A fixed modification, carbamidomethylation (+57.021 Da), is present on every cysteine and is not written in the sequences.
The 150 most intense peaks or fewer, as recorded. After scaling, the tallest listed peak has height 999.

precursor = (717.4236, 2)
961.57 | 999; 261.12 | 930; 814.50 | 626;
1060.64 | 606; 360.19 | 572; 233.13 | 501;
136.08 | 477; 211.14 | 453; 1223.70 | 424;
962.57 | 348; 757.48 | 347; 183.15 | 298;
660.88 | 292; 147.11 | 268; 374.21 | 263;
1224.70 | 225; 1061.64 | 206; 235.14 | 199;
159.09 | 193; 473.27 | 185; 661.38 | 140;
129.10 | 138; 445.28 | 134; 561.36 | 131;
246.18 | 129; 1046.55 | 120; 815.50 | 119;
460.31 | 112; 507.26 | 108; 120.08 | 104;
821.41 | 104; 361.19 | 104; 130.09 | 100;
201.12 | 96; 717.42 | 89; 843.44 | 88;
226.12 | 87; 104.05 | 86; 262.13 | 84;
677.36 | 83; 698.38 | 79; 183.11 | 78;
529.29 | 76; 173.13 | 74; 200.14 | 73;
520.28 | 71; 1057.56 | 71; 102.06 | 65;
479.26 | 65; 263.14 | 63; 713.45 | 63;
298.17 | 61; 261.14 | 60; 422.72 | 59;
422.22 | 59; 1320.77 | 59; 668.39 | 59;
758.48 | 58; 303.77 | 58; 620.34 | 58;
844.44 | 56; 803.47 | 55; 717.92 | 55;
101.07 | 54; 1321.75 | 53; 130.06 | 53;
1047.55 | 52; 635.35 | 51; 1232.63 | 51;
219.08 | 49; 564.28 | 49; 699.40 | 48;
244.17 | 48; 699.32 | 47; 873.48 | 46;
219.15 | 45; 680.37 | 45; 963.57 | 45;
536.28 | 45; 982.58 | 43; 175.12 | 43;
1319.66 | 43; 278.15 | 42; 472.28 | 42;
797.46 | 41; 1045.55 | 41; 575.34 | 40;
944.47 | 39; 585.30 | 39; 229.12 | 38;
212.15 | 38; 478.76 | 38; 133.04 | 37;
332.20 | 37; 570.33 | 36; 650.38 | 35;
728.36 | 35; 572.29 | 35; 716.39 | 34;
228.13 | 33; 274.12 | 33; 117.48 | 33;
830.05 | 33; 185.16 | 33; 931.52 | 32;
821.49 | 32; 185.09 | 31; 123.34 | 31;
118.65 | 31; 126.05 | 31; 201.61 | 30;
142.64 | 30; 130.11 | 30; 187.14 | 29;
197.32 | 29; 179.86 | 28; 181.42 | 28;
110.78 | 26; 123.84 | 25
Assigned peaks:
147.11  y1 +K
246.18  y2 +V
460.31  y4 +TL
561.36  y5 +T
757.48  y7 +PV
814.50  y8 +G
961.57  y9 +F
1060.64  y10 +V
1223.70  y11 +Y
660.88  y12++ +P
211.14  b2 +IP
374.21  b3 +Y
473.27  b4 +V
620.34  b5 +F
677.36  b6 +G
873.48  b8 +PV
129.10  y1-H2O
130.09  y1-NH3
472.28  y9-H2O++
1057.56  b10-H2O
183.15  a2
445.28  a4
717.42  p++
173.13  internal VT-CO
183.11  internal VT-H2O
201.12  internal VT
233.13  internal PY-CO
235.14  internal YV-CO
261.12  internal PY
263.14  internal YV
298.17  internal PVT
360.19  internal PYV
507.26  internal PYVF
564.28  internal PYVFG
120.08  immonium F
136.08  immonium Y
130.11  y1-H2O isotope
212.15  b2 isotope
262.13  internal PY isotope
361.19  internal PYV isotope
661.38  y12++ isotope
717.92  p++ isotope
758.48  y7 isotope
815.50  y8 isotope
962.57  y9 isotope
963.57  y9 2nd isotope
1061.64  y10 isotope
1224.70  y11 isotope
Interpretation: IPYVFGPVTTLVK (0.99)
Elemental formula: C71H112N14O17; Calculated mass: 1432.8330 Da; Share of listed intensity explained: 75%; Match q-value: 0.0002; Source protein: Metalloendopeptidase (LOC116296545, A0A6P8HYG7); Position in protein: 96-108; Order not fixed by the main ion series: P7-V8, T10-L11

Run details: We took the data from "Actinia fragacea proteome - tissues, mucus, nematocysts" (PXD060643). Organism of origin: Actinia fragacea. Recorded for this sample: material: nematocysts; extract: SDT buffer protein extract, trypsin digest. The peptides come from proteins digested with trypsin. MS/MS acquired on Q Exactive HF.